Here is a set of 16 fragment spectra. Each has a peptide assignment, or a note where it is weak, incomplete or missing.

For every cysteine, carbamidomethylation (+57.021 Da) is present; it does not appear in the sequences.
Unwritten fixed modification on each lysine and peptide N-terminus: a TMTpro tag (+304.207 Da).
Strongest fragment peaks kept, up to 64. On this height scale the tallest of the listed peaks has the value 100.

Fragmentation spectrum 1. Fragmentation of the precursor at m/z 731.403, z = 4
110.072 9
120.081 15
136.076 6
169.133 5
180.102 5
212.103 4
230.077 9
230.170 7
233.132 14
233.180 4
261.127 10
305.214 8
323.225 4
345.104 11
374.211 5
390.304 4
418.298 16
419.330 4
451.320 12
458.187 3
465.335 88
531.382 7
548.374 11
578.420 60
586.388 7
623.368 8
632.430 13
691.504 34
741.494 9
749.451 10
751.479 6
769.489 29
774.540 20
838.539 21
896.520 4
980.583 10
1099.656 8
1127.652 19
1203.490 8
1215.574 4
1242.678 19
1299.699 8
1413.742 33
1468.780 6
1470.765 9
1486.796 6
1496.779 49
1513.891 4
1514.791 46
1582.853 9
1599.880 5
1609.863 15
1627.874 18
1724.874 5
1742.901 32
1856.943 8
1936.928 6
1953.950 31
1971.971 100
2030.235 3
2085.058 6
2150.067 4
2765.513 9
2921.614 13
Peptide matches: none found
Measured neutral mass: 2921.583 Da

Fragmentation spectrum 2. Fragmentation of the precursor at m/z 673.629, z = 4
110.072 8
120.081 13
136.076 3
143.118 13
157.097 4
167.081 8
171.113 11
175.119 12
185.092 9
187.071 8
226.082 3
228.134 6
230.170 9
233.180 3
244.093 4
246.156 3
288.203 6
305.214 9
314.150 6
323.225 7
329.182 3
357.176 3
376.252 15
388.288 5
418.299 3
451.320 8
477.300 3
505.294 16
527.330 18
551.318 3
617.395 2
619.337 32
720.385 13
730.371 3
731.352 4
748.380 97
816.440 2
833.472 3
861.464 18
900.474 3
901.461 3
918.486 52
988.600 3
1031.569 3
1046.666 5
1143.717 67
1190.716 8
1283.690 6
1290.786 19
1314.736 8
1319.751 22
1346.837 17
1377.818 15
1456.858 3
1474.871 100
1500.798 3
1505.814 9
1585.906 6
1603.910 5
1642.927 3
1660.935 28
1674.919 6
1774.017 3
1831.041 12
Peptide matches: {"AENEIGIGEPSFPSKPAIAR": 0.99}
Formula: C108[13C]14H197N27[15N]4O36
Source protein: Titin (TTN, A0A9F5I8Y1)
Protein's organism: Python bivittatus
Measured neutral mass: 2690.487 Da
Peak assignments: 175.119 is y1, 246.156 is y2, 527.330 is y5, 1046.666 is y7, 1143.717 is y8, 1290.786 is y9, 1377.818 is y10, 1474.871 is y11, 1603.910 is y12, 1660.935 is y13, 1774.017 is y14, 1831.041 is y15, 376.252 is b1, 505.294 is b2, 619.337 is b3, 748.380 is b4, 861.464 is b5, 918.486 is b6, 1031.569 is b7, 1456.858 is y11-H2O, 1585.906 is y12-H2O, 1642.927 is y13-H2O, 730.371 is b4-H2O, 731.352 is b4-NH3, 900.474 is b6-H2O, 901.461 is b6-NH3, 477.300 is a2, 720.385 is a4, 833.472 is a5, 143.118 is IG-CO internal, 157.097 is PS-CO internal, 167.081 is PS-H2O internal, 171.113 is IG internal, 185.092 is PS internal, 187.071 is GE internal, 226.082 is EN-H2O internal, 228.134 is GIG internal, 244.093 is EN internal, 357.176 is NEI internal, 617.395 is PSK internal, 120.081 is Imm-F, 305.214 is whole tag

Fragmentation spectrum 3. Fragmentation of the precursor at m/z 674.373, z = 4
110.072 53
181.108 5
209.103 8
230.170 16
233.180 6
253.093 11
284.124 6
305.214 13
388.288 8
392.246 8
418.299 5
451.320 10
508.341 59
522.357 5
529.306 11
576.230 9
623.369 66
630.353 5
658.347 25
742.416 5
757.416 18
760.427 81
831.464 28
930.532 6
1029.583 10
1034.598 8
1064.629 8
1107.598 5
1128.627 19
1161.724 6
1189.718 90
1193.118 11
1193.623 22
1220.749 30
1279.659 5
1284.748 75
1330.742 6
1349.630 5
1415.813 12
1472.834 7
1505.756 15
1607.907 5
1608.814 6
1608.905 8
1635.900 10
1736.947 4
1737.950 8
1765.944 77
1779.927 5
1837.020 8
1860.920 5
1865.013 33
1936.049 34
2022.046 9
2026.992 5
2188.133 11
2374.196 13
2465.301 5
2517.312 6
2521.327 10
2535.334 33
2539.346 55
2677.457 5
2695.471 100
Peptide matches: {"SHEVKPEGYEVAHDGK": 0.99}
Formula: C101[13C]21H191N25[15N]6O36
Source protein: Serine/threonine-protein phosphatase (LOC103054252, A0A9F2W8Y8)
Protein's organism: Python bivittatus
Measured neutral mass: 2693.463 Da
Peak assignments: 451.320 is y1, 508.341 is y2, 623.369 is y3, 760.427 is y4, 831.464 is y5, 930.532 is y6, 1279.659 is y9, 1505.756 is y11, 392.246 is b1, 529.306 is b2, 658.347 is b3, 757.416 is b4, 1189.718 is b5, 1415.813 is b7, 1472.834 is b8, 1635.900 is b9, 742.416 is y4-H2O, 630.353 is a3, 1161.724 is a5, 1607.907 is a9, 181.108 is AH-CO internal, 209.103 is AH internal, 253.093 is HD internal, 284.124 is PEG internal, 576.230 is PEGYE internal, 110.072 is Imm-H, 305.214 is whole tag, 1608.905 is a9 13C

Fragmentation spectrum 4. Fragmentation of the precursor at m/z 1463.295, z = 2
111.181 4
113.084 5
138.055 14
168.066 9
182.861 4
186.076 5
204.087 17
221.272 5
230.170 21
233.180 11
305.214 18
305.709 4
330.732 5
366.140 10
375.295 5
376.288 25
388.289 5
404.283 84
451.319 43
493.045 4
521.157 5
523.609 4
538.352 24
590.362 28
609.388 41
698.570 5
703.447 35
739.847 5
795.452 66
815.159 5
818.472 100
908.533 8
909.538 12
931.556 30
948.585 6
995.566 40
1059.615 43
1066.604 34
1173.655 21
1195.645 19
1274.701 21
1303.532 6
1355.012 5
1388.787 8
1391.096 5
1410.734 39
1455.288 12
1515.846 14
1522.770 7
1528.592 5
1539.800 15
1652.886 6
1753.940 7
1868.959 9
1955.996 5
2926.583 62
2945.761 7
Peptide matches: {"VWLDLQNTLQSQEASLGEASK": 0.99}
Formula: C116[13C]14H211N29[15N]4O42
Source protein: Spectrin beta chain, erythrocytic-like (LOC103067093, A0A9F2WA83)
Protein's organism: Python bivittatus
Measured neutral mass: 2924.575 Da
Peak assignments: 451.319 is y1, 538.352 is y2, 609.388 is y3, 795.452 is y5, 908.533 is y6, 995.566 is y7, 1066.604 is y8, 1195.645 is y9, 1410.734 is y11, 404.283 is b1, 590.362 is b2, 703.447 is b3, 818.472 is b4, 931.556 is b5, 1059.615 is b6, 1173.655 is b7, 1274.701 is b8, 1515.846 is b10, 376.288 is a1, 305.214 is whole tag

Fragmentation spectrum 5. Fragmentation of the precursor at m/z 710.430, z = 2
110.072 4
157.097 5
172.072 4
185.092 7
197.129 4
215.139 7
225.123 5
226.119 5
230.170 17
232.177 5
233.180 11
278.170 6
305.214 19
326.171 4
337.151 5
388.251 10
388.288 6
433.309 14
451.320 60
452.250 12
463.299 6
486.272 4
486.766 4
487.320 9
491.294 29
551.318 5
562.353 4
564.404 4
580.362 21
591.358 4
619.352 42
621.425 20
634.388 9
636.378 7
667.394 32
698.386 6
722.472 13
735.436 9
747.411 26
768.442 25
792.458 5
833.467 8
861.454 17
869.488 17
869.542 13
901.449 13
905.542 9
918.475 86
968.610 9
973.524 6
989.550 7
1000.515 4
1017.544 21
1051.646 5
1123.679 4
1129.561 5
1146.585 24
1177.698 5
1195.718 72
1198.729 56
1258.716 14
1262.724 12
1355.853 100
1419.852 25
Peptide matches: {"M(+15.99)VFTGLK": 0.90}
Formula: C53[13C]14H112N10[15N]4O16S
Source protein: Cytochrome c (LOC103054542, A0A9F2N5D5)
Protein's organism: Python bivittatus
Measured neutral mass: 1418.845 Da
Peak assignments: 451.320 is y1, 564.404 is y2, 621.425 is y3, 722.472 is y4, 869.542 is y5, 968.610 is y6, 452.250 is b1, 551.318 is b2, 698.386 is b3, 433.309 is y1-H2O, 487.320 is b2-CH4SO, 634.388 is b3-CH4SO, 735.436 is b4-CH4SO, 792.458 is b5-CH4SO, 905.542 is b6-CH4SO, 1419.852 is precursor, 305.214 is whole tag

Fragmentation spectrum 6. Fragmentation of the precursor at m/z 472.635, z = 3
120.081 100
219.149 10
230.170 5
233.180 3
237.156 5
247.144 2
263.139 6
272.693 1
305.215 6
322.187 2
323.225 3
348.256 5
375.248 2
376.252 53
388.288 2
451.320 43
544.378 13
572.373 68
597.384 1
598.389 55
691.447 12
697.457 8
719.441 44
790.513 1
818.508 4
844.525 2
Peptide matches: {"APVFVFK": 0.99}
Formula: C58[13C]14H112N10[15N]4O14
Source protein: Myotilin isoform X1 (MYOT, A0A9F2NW81)
Protein's organism: Python bivittatus
Measured neutral mass: 1414.883 Da
Peak assignments: 451.320 is y1, 598.389 is y2, 697.457 is y3, 844.525 is y4, 376.252 is b1, 572.373 is b3, 719.441 is b4, 818.508 is b5, 348.256 is a1, 544.378 is a3, 691.447 is a4, 790.513 is a5, 219.149 is VF-CO internal, 247.144 is VF internal, 120.081 is Imm-F, 305.215 is whole tag

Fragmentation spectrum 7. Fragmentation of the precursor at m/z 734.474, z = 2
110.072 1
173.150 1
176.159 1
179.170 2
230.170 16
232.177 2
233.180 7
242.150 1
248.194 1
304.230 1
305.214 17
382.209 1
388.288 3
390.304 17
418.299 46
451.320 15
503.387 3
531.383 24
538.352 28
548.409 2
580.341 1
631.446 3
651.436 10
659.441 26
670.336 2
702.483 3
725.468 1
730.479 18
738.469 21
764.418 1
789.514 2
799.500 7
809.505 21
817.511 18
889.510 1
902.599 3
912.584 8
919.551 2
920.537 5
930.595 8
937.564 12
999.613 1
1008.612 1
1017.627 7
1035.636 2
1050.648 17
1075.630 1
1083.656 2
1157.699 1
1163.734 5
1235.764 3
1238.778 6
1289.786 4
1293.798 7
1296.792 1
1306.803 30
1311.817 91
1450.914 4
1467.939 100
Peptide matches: {"LLQASISK": 0.99}
Formula: C54[13C]14H120N12[15N]4O18
Source protein: Hemoglobin subunit alpha-D-like (LOC103051431, A0A9F2WBA1)
Protein's organism: Python bivittatus
Measured neutral mass: 1466.933 Da
Peak assignments: 451.320 is y1, 538.352 is y2, 651.436 is y3, 738.469 is y4, 809.505 is y5, 937.564 is y6, 1050.648 is y7, 418.299 is b1, 531.383 is b2, 659.441 is b3, 730.479 is b4, 817.511 is b5, 930.595 is b6, 1017.627 is b7, 919.551 is y6-H2O, 920.537 is y6-NH3, 799.500 is b5-H2O, 912.584 is b6-H2O, 999.613 is b7-H2O, 390.304 is a1, 503.387 is a2, 631.446 is a3, 702.483 is a4, 789.514 is a5, 902.599 is a6, 725.468 is precursor-H2O^2, 1467.939 is precursor, 242.150 is LQ internal, 305.214 is whole tag

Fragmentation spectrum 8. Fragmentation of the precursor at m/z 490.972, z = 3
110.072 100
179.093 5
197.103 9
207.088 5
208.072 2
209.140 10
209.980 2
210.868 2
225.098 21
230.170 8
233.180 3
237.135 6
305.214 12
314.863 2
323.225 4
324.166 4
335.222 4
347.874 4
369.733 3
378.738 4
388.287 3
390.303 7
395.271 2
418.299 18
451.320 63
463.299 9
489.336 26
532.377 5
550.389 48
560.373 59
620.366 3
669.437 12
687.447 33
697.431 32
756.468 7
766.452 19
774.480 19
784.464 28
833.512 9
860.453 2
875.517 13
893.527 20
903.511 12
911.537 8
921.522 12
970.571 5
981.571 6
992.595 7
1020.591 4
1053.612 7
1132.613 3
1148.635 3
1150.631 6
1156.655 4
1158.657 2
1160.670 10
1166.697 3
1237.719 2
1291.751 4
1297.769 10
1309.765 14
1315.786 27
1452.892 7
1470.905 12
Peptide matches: {"IAAHSHVK": 0.99}
Formula: C54[13C]14H113N15[15N]4O16
Source protein: RuvB-like helicase (RUVBL1, A0A9F2N9D4)
Protein's organism: Python bivittatus
Measured neutral mass: 1469.894 Da
Peak assignments: 451.320 is y1, 550.389 is y2, 687.447 is y3, 774.480 is y4, 911.537 is y5, 1053.612 is y7, 418.299 is b1, 489.336 is b2, 560.373 is b3, 697.431 is b4, 784.464 is b5, 921.522 is b6, 1020.591 is b7, 669.437 is y3-H2O, 756.468 is y4-H2O, 378.738 is y4-H2O^2, 893.527 is y5-H2O, 766.452 is b5-H2O, 903.511 is b6-H2O, 390.303 is a1, 532.377 is a3, 992.595 is a7, 1470.905 is precursor, 197.103 is HS-CO internal, 207.088 is HS-H2O internal, 209.140 is HV-CO internal, 225.098 is HS internal, 237.135 is HV internal, 324.166 is SHV internal, 110.072 is Imm-H, 305.214 is whole tag

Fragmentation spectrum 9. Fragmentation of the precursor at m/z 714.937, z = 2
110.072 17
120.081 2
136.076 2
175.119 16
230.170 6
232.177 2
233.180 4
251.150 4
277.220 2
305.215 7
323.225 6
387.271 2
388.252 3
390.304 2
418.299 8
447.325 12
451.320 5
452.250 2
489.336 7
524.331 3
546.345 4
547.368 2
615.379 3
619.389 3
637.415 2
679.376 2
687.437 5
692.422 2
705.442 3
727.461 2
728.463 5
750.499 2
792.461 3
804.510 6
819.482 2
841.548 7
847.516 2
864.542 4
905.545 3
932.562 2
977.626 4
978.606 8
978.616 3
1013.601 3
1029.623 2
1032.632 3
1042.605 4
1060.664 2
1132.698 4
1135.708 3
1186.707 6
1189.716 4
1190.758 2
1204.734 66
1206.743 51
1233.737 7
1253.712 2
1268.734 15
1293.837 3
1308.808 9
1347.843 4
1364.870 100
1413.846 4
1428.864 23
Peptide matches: {"M(+15.99)INIIHLVR": 0.90}
Formula: C58[13C]7H114N16[15N]2O15S
Source protein: NADH dehydrogenase [ubiquinone] 1 beta subcomplex subunit 1 (NDUFB1, A0A9F5JDL5)
Protein's organism: Python bivittatus
Measured neutral mass: 1427.859 Da
Peak assignments: 175.119 is y1, 387.271 is y3, 524.331 is y4, 637.415 is y5, 750.499 is y6, 864.542 is y7, 977.626 is y8, 452.250 is b1, 679.376 is b3, 792.461 is b4, 905.545 is b5, 1042.605 is b6, 847.516 is y7-NH3, 615.379 is b3-CH4SO, 728.463 is b4-CH4SO, 841.548 is b5-CH4SO, 978.606 is b6-CH4SO, 1190.758 is b8-CH4SO, 1428.864 is precursor, 110.072 is Imm-H, 305.215 is whole tag, 978.616 is y8 13C

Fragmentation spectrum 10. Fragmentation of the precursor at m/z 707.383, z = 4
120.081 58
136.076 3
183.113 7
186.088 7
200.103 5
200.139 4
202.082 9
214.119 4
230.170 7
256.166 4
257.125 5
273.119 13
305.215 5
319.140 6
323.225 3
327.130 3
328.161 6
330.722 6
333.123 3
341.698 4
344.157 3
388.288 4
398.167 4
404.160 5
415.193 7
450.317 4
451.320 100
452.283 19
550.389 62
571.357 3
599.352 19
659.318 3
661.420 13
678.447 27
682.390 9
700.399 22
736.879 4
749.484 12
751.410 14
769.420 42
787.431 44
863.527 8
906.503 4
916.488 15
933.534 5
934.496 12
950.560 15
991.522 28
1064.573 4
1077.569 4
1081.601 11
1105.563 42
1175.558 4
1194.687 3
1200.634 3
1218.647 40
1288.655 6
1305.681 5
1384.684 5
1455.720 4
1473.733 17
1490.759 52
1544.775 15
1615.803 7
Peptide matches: {"FFTSFGNLSNAAAIMSNAQVK": 0.99}
Formula: C115[13C]14H202N28[15N]4O36S
Source protein: Hemoglobin subunit beta-like (LOC103062685, A0A9F2RFP6)
Protein's organism: Python bivittatus
Measured neutral mass: 2825.503 Da
Peak assignments: 451.320 is y1, 550.389 is y2, 678.447 is y3, 749.484 is y4, 863.527 is y5, 950.560 is y6, 1081.601 is y7, 1194.687 is y8, 452.283 is b1, 599.352 is b2, 700.399 is b3, 787.431 is b4, 934.496 is b5, 991.522 is b6, 1105.563 is b7, 1218.647 is b8, 1305.681 is b9, 1490.759 is b11, 661.420 is y3-NH3, 933.534 is y6-NH3, 1064.573 is y7-NH3, 682.390 is b3-H2O, 769.420 is b4-H2O, 916.488 is b5-H2O, 1200.634 is b8-H2O, 1288.655 is b9-NH3, 1473.733 is b11-NH3, 1544.775 is b12-NH3, 1615.803 is b13-NH3, 571.357 is a2, 906.503 is a5, 1077.569 is a7, 186.088 is NA internal, 200.103 is AQ internal, 202.082 is SN internal, 214.119 is AAA internal, 256.166 is AAI internal, 257.125 is NAA internal, 273.119 is SNA internal, 319.140 is FGN internal, 328.161 is NAAA internal, 333.123 is MSN internal, 344.157 is SNAA internal, 404.160 is MSNA internal, 120.081 is Imm-F, 305.215 is whole tag

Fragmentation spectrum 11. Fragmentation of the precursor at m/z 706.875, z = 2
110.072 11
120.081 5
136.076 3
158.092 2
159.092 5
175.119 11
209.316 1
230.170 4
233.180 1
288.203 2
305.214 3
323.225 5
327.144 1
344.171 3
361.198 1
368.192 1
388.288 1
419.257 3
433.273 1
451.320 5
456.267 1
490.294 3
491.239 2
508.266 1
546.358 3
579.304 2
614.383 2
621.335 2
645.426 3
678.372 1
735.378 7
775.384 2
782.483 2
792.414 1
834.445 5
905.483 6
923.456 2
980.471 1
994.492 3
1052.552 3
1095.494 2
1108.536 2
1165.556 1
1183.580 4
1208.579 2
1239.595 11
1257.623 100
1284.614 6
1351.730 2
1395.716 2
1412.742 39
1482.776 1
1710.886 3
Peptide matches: {"NAMNVAFWR": 0.99}
Formula: C58[13C]7H98N16[15N]2O15S
Source protein: Delta(3,5)-Delta(2,4)-dienoyl-CoA isomerase, mitochondrial (ECH1, A0A9F5J3F1)
Protein's organism: Python bivittatus
Measured neutral mass: 1411.735 Da
Peak assignments: 175.119 is y1, 361.198 is y2, 508.266 is y3, 579.304 is y4, 678.372 is y5, 792.414 is y6, 923.456 is y7, 994.492 is y8, 419.257 is b1, 490.294 is b2, 621.335 is b3, 735.378 is b4, 834.445 is b5, 905.483 is b6, 1052.552 is b7, 158.092 is y1-NH3, 344.171 is y2-NH3, 491.239 is y3-NH3, 775.384 is y6-NH3, 1412.742 is precursor, 120.081 is Imm-F, 159.092 is Imm-W, 305.214 is whole tag

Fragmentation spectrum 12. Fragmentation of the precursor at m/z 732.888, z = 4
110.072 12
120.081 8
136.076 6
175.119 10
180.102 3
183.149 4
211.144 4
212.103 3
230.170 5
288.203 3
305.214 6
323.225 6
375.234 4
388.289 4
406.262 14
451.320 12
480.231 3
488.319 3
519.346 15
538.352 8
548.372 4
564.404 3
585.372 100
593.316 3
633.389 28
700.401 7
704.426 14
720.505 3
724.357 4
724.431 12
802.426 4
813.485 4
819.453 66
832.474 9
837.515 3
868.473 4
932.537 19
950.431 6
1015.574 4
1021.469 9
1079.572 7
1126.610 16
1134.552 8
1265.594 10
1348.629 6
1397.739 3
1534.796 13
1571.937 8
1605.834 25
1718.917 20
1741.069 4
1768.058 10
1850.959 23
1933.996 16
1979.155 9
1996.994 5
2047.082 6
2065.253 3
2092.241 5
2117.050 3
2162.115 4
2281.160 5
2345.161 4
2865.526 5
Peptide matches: {"TLNADLM(+15.99)MLAHRDPSEIDPIVTR": 0.90, "TLNADLMM(+15.99)LAHRDPSEIDPIVTR": 0.10}
The peaks do not settle the modification site.
Formula: C119[13C]7H211N33[15N]2O40S2
Source protein: Laminin subunit alpha-2-like (LOC103060428, A0A9F2WHX4)
Protein's organism: Python bivittatus
Measured neutral mass: 2927.523 Da
Peak assignments, assuming the first: 175.119 is y1, 375.234 is y3, 488.319 is y4, 585.372 is y5, 700.401 is y6, 813.485 is y7, 1126.610 is y10, 1397.739 is y12, 1534.796 is y13, 1605.834 is y14, 1718.917 is y15, 1996.994 is y17, 406.262 is b1, 519.346 is b2, 633.389 is b3, 704.426 is b4, 819.453 is b5, 932.537 is b6, 1079.572 is b7, 802.426 is b5-NH3, 1015.574 is b7-CH4SO, 183.149 is PI-CO internal, 211.144 is PI internal, 480.231 is AHRD internal, 110.072 is Imm-H, 305.214 is whole tag

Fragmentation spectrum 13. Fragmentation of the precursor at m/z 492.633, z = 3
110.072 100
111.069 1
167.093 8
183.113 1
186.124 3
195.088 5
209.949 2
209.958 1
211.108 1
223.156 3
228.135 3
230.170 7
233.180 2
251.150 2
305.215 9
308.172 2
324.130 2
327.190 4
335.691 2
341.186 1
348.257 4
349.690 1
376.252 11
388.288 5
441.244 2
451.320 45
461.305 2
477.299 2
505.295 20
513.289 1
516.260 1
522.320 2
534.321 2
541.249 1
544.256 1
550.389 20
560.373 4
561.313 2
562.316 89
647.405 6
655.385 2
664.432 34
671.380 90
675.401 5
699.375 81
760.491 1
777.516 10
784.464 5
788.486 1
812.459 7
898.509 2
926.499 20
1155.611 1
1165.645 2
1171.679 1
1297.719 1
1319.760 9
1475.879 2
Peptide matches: {"AEGHINVK": 0.99}
Formula: C53[13C]14H112N14[15N]4O18
Source protein: Titin (TTN, A0A9F5I8Y1)
Protein's organism: Python bivittatus
Measured neutral mass: 1474.877 Da
Peak assignments: 451.320 is y1, 550.389 is y2, 664.432 is y3, 777.516 is y4, 376.252 is b1, 505.295 is b2, 562.316 is b3, 699.375 is b4, 812.459 is b5, 926.499 is b6, 513.289 is b7^2, 647.405 is y3-NH3, 760.491 is y4-NH3, 341.186 is b4-H2O^2, 348.257 is a1, 477.299 is a2, 534.321 is a3, 671.380 is a4, 784.464 is a5, 898.509 is a6, 1475.879 is precursor, 167.093 is GH-CO internal, 195.088 is GH internal, 223.156 is HI-CO internal, 228.135 is IN internal, 251.150 is HI internal, 308.172 is GHI internal, 324.130 is EGH internal, 110.072 is Imm-H, 305.215 is whole tag

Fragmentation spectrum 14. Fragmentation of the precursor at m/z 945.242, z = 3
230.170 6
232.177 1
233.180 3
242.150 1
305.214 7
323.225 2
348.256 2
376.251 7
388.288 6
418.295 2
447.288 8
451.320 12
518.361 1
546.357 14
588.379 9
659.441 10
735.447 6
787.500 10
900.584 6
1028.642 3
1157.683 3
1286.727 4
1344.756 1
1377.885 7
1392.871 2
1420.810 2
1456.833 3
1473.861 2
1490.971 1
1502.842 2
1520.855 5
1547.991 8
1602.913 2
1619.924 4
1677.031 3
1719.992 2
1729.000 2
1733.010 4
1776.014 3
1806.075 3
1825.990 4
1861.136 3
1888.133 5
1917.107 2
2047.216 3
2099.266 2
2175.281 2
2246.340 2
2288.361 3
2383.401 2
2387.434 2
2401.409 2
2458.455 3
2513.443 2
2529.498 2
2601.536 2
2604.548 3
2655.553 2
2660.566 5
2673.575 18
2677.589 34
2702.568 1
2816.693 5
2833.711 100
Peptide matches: {"AAVIQLQEEGLKPLFHK": 0.99}
Formula: C113[13C]21H220N26[15N]6O33
Source protein: carbonyl reductase (NADPH) (LOC103066276, A0A9F2N6T7)
Protein's organism: Python bivittatus
Measured neutral mass: 2832.704 Da
Peak assignments: 451.320 is y1, 588.379 is y2, 735.447 is y3, 1377.885 is y6, 1490.971 is y7, 1547.991 is y8, 1677.031 is y9, 1806.075 is y10, 2047.216 is y12, 2175.281 is y13, 2288.361 is y14, 2387.434 is y15, 2458.455 is y16, 376.251 is b1, 447.288 is b2, 546.357 is b3, 659.441 is b4, 787.500 is b5, 900.584 is b6, 1028.642 is b7, 1157.683 is b8, 1286.727 is b9, 1456.833 is b11, 2099.266 is b14, 2246.340 is b15, 2383.401 is b16, 1917.107 is y11-NH3, 348.256 is a1, 518.361 is a3, 2833.711 is precursor, 305.214 is whole tag

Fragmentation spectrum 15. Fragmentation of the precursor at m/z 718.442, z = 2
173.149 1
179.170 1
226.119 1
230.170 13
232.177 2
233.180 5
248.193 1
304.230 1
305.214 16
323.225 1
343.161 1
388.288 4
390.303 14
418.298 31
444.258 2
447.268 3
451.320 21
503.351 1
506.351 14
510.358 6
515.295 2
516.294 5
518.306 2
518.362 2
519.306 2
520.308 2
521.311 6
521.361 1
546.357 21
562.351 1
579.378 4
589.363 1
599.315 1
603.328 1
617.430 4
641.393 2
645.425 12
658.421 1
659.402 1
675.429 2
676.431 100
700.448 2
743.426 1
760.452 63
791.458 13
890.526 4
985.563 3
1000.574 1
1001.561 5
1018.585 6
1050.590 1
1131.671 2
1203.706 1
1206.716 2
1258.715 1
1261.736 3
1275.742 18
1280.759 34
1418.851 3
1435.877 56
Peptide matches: {"IQVDPQK": 0.99}
Formula: C52[13C]14H112N12[15N]4O18
Source protein: Solute carrier family 25 member 3 (SLC25A3, A0A9F2NG84)
Protein's organism: Python bivittatus
Measured neutral mass: 1434.869 Da
Peak assignments: 451.320 is y1, 579.378 is y2, 676.431 is y3, 791.458 is y4, 890.526 is y5, 1018.585 is y6, 418.298 is b1, 546.357 is b2, 645.425 is b3, 760.452 is b4, 985.563 is b6, 562.351 is y2-NH3, 658.421 is y3-H2O, 659.402 is y3-NH3, 1000.574 is y6-H2O, 1001.561 is y6-NH3, 743.426 is b4-NH3, 390.303 is a1, 518.362 is a2, 617.430 is a3, 1435.877 is precursor, 226.119 is PQ internal, 343.161 is QVD internal, 305.214 is whole tag

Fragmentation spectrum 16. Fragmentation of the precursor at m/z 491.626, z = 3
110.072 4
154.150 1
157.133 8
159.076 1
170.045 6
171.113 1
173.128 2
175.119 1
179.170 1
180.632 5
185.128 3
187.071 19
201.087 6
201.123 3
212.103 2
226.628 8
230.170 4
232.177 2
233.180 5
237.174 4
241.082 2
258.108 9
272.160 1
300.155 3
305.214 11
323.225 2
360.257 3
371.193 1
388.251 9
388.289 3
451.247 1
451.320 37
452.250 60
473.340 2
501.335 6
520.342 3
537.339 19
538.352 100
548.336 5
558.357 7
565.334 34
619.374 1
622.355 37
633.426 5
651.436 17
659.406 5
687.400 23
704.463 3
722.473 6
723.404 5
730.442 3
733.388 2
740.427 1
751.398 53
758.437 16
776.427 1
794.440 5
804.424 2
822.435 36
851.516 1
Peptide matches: {"M(+15.99)IGEALSK": 0.99}
Formula: C52[13C]14H115N11[15N]4O19S
Source protein: Prohibitin (PHB2, A0A9F2QA07)
Protein's organism: Python bivittatus
Measured neutral mass: 1471.856 Da
Peak assignments: 451.320 is y1, 538.352 is y2, 651.436 is y3, 722.473 is y4, 851.516 is y5, 452.250 is b1, 565.334 is b2, 622.355 is b3, 751.398 is b4, 822.435 is b5, 520.342 is y2-H2O, 633.426 is y3-H2O, 704.463 is y4-H2O, 501.335 is b2-CH4SO, 558.357 is b3-CH4SO, 687.400 is b4-CH4SO, 733.388 is b4-H2O, 758.437 is b5-CH4SO, 804.424 is b5-H2O, 537.339 is a2, 723.404 is a4, 794.440 is a5, 157.133 is AL-CO internal, 159.076 is GE-CO internal, 171.113 is IG internal, 173.128 is LS-CO internal, 185.128 is AL internal, 187.071 is GE internal, 201.087 is EA internal, 201.123 is LS internal, 258.108 is GEA internal, 272.160 is ALS internal, 300.155 is IGE internal, 371.193 is IGEA internal, 305.214 is whole tag

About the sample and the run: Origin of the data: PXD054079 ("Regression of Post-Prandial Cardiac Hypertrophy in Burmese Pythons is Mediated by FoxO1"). Sample source (organism): Python bivittatus. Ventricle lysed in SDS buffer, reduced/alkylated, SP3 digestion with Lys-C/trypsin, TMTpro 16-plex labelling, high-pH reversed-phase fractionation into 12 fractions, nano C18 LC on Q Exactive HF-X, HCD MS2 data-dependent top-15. The digestion used trypsin. The mass spectrometer was Q Exactive HF-X. The peak lists were processed by MaxQuant, which moves fragments of known charge to their 1+ m/z.